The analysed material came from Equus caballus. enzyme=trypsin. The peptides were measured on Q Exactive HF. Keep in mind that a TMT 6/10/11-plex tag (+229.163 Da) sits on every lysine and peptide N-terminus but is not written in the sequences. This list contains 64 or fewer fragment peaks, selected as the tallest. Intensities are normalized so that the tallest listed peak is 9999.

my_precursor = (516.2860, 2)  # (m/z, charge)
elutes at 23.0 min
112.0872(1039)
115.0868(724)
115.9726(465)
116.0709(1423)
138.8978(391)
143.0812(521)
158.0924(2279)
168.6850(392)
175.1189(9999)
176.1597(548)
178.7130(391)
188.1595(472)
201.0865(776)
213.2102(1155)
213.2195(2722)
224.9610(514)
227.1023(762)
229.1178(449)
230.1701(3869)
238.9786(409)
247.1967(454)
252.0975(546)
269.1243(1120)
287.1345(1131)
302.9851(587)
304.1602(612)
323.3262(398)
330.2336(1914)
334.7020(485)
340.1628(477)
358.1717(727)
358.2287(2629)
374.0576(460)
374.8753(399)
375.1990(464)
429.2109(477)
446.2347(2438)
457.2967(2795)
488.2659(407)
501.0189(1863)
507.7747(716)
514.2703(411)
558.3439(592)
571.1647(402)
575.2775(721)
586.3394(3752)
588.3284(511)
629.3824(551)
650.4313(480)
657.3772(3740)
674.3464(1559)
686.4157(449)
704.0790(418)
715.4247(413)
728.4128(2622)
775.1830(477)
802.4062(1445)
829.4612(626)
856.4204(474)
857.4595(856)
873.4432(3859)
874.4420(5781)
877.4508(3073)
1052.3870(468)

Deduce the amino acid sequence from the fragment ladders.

Precursor: m/z 516.2860; charge: 2+; neutral mass: 1030.557 Da.

y series, read from the C-terminus, beginning at water plus a proton (19.018):
y1 175.1189: +156.1011 = R
y2 304.1602: +129.0413 = E
y3 375.1990: +71.0388 = A
y4 446.2347: +71.0357 = A
y5 575.2775: +129.0428 = E
y6 674.3464: +99.0689 = V
Gap from the last y ion to MH+: 357.22 = Q with the terminal +229.16

b series, N-terminal end first, starting from the mass of a proton (1.007):
b1 358.2287: +357.2214 = Q with the terminal +229.16
b2 457.2967: +99.0680 = V
b3 586.3394: +129.0427 = E
b4 657.3772: +71.0378 = A
b5 728.4128: +71.0356 = A
b6 857.4595: +129.0467 = E
Step from the final b ion to the whole peptide (MH+ - H2O): 156.09 = R

Record: peptide QVEAAER, matched; mass 1030.561 Da, calculated.

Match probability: 0.99
Fragment ions:
R-NH3 immonium: 112.0872
int AA-CO: 115.0868
int AA: 143.0812
y1-NH3: 158.0924
y1: 175.1189
int EA: 201.0865
int VE: 229.1178
tag ion: 230.1701
y2-NH3: 287.1345
y2: 304.1602
a1: 330.2336
y3-NH3: 358.1717
b1: 358.2287
y3: 375.1990
y4-NH3: 429.2109
y4: 446.2347
b2: 457.2967
precursor-NH3 2+: 507.7747
a3: 558.3439
y5: 575.2775
b3: 586.3394
a4: 629.3824
b4: 657.3772
y6: 674.3464
b5: 728.4128
a6: 829.4612
b6: 857.4595